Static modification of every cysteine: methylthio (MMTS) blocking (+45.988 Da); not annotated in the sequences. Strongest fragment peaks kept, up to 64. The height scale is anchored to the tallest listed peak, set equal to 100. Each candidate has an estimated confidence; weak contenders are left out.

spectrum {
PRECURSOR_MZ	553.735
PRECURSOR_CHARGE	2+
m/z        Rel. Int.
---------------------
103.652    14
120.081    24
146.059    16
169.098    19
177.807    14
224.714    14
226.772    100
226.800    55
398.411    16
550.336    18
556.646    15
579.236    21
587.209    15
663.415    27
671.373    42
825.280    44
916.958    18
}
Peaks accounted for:
| m/z | ion |
|---|---|
| 579.236 | y5 |
| 825.280 | y7 +PC |
| 169.098 | b2 +AP |
Possible sequences:
* APLPCPTCGR 90%
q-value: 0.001; Protein's organism: Homo sapiens; Measured neutral mass: 1105.455 Da

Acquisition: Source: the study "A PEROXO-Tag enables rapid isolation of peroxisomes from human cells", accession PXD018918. The sample comes from Homo sapiens. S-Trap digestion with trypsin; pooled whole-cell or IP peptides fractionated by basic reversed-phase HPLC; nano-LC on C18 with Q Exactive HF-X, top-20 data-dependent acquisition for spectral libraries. Sample details: strain: HEK293T; material: whole-cell lysate; extract: none (whole-cell digest); pool: Control-PEROXO and HA-PEROXO cells combined, high pH fractionated. The proteins were cleaved with trypsin. Tandem mass spectra were obtained on Q Exactive HF-X.